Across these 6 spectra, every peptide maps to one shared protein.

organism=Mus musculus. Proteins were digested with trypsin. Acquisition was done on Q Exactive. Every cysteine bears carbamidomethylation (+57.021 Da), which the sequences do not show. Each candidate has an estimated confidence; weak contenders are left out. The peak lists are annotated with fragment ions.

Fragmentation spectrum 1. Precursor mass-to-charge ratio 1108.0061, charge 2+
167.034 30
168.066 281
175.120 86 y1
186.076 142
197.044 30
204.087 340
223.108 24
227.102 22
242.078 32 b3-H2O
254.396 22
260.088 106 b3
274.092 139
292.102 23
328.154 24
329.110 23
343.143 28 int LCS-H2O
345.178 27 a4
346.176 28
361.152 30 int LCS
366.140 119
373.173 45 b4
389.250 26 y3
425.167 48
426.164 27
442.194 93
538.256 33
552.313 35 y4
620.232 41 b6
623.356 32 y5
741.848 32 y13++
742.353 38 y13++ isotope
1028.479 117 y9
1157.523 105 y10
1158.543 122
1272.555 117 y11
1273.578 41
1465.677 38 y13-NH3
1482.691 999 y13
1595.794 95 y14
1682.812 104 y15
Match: GSDLCSLPLDEGSCTAYTLR
Estimated confidence: 0.99

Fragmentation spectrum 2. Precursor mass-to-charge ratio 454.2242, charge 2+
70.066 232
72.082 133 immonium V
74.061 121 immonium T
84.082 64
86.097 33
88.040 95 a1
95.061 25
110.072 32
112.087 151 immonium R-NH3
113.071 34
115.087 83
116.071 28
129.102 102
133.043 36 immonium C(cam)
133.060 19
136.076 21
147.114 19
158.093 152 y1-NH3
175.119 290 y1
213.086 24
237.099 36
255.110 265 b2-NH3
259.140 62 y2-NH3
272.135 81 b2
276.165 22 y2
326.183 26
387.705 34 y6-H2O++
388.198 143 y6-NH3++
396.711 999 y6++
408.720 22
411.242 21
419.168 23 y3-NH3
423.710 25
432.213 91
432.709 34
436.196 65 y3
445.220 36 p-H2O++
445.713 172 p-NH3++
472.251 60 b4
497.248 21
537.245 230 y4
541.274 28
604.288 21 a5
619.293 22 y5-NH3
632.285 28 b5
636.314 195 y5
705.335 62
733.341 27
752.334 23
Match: DRVTCTR
Estimated confidence: 0.99

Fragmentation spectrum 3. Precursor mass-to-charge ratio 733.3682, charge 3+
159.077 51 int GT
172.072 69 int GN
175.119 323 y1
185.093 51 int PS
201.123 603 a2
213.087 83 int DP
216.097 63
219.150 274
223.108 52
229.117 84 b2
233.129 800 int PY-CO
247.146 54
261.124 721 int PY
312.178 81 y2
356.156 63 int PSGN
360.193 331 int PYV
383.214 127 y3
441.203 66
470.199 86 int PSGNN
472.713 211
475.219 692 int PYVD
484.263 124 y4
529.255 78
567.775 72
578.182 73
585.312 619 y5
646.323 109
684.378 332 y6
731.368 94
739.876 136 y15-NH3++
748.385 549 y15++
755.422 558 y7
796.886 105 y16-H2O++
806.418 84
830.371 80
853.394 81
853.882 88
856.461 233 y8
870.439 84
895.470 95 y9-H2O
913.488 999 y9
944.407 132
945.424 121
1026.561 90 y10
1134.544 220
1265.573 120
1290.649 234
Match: DIPYVDPSGNNLGTAVTTAHR
Estimated confidence: 0.99

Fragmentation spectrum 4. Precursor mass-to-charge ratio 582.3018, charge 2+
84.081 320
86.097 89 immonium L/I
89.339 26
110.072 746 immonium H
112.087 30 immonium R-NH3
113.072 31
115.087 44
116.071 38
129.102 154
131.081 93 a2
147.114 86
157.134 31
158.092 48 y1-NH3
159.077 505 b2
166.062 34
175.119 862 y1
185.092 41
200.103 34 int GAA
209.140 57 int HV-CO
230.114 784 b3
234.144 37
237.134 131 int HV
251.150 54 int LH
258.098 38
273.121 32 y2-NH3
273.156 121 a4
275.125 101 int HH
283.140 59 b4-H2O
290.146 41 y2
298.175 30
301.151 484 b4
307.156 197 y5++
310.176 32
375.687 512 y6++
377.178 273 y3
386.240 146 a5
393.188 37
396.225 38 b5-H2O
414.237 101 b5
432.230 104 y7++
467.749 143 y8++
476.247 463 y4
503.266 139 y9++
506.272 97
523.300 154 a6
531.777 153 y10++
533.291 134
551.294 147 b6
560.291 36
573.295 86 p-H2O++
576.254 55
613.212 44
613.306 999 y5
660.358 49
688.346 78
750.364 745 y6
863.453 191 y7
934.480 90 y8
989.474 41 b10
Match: TGAALHHVSDR
Estimated confidence: 0.99

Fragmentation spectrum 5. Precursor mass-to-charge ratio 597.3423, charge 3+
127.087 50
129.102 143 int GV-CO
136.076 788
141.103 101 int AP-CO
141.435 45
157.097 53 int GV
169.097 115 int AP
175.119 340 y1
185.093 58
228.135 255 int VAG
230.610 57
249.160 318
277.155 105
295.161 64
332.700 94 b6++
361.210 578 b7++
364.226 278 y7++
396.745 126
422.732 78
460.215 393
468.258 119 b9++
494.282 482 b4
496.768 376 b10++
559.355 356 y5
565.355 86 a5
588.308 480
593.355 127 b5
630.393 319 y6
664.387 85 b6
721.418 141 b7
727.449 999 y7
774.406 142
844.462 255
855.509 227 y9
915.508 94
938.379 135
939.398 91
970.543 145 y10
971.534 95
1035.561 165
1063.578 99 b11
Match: VRTHVAGVDGAPASVVVR
Estimated confidence: 0.99

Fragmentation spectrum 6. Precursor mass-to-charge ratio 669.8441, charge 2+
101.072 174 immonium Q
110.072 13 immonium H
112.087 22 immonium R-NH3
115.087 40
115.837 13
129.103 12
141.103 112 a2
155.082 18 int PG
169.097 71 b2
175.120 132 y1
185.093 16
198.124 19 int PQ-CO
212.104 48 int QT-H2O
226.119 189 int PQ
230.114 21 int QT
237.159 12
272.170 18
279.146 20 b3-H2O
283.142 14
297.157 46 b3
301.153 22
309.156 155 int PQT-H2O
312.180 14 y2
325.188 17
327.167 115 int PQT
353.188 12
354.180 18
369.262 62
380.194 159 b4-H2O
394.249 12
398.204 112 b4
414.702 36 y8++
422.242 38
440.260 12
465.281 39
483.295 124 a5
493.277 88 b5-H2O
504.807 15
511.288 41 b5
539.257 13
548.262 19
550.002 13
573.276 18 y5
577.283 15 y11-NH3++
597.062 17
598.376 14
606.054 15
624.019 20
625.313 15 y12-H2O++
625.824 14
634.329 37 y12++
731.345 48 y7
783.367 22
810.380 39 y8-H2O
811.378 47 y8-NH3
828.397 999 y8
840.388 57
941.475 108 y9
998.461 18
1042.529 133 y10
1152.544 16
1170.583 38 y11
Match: APQTLPGTSSSHR
Estimated confidence: 0.99

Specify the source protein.
Collagen alpha-1(VII) chain (Col7a1, Q63870).